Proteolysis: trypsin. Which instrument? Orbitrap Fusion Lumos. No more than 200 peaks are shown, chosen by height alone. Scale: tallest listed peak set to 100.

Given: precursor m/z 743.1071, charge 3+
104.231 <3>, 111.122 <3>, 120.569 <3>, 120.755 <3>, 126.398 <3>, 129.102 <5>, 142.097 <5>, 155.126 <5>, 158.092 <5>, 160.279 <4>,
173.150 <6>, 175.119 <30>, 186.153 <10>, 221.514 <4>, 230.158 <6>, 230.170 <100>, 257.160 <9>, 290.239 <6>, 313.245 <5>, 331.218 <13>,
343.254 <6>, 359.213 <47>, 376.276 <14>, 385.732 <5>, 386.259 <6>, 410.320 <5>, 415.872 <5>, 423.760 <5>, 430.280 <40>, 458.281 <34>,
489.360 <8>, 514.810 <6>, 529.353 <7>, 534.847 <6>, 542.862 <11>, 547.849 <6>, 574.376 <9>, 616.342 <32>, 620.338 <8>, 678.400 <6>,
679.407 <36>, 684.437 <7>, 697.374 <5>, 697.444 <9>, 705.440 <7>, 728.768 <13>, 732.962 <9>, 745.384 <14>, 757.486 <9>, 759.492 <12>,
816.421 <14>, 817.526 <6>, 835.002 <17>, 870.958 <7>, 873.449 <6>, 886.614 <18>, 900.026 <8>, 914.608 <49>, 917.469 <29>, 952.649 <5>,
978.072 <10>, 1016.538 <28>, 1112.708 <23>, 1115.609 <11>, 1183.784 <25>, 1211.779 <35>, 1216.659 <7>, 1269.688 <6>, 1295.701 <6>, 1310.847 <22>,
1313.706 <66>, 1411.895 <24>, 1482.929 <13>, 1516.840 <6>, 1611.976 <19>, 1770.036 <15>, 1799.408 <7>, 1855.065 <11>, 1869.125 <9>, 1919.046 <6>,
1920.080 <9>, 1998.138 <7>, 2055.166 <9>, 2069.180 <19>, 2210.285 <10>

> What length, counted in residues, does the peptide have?
Residue count: 17.

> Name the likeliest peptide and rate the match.
[+229.1629]-EVVK[+229.1629]PTVVTAEGEGVVR
Conf.: 99%

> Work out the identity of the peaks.
y1-NH3 158.092, y1 175.119, tag ion 230.170, y2-NH3 257.160, a1 331.218, b1 359.213, y4 430.280, b2 458.281, a3 529.353, b6-H2O 2+ 547.849, y6 616.342, b9-H2O 2+ 697.444, b10-H2O 2+ 732.962, y7 745.384, y8 816.421, b12 2+ 835.002, a4 886.614, b4 914.608, y9 917.469, y10 1016.538, b6 1112.708, y11 1115.609, a7 1183.784, b7 1211.779, y12 1216.659, y13-H2O 1295.701, b8 1310.847, y13 1313.706, b9 1411.895, b10 1482.929, b11 1611.976, y15 1770.036, b14 1855.065

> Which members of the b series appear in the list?
b1, b2, b4, b6, b7, b8, b9, b10, b11, b12 and b14.

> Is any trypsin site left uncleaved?
None were missed.

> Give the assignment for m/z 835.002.
m/z 835.002, ion b12 2+, the first 12 residues (EVVKPTVVTAEG), charge 2+.